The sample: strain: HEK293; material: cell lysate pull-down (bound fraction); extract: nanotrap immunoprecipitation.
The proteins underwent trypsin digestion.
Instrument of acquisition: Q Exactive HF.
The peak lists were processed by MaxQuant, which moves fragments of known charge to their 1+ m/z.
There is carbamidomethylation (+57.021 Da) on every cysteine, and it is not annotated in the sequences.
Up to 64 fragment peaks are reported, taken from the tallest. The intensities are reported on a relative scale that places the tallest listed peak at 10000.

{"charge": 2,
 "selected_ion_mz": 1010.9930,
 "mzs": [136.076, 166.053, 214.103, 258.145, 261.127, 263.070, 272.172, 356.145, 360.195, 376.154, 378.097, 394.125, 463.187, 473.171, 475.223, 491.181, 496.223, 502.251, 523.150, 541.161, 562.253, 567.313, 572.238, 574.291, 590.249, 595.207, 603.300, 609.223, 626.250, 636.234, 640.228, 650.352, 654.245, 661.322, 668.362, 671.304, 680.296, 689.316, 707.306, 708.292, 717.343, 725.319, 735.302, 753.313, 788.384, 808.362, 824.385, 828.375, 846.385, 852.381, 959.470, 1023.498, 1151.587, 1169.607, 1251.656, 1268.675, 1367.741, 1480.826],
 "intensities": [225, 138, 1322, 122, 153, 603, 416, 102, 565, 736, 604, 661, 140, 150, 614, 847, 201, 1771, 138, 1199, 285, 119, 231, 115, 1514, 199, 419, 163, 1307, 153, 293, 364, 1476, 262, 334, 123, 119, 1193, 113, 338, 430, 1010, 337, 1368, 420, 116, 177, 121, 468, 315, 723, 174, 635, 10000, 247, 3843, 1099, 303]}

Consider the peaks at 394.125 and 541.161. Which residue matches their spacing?
Peak-to-peak difference 147.036; matches methionine (M) with oxidation, residue mass 147.035.

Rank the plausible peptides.
YDDM[Oxidation]LVVPIIENTPEEK, confident, 99%

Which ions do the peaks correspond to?
Imm-Y 136.08, y2-H2O 258.15, int M[Oxidation]L 261.13, int DM[Oxidation] 263.07, int PEE 356.15, int M[Oxidation]LV 360.20, int DM[Oxidation]L 376.15, int DDM[Oxidation] 378.10, b3 394.13, int DM[Oxidation]LV 475.22, int DDM[Oxidation]L 491.18, y4 502.25, b4-H2O 523.15, b4 541.16, int PIIEN 567.31, b5-CH4SO 590.25, y5 603.30, a5 626.25, b5-H2O 636.23, b5 654.25, int PIIENT 668.36, b6-CH4SO 689.32, y6 717.34, a6 725.32, b6-H2O 735.30, b6 753.31, b7-CH4SO 788.38, a7 824.39, y7-H2O 828.38, y7 846.39, b7 852.38, y8 959.47, y10-H2O 1151.59, y10 1169.61, y11-NH3 1251.66, y11 1268.68, y12 1367.74, y13 1480.83

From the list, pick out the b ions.
b3, b4, b5, b6 and b7.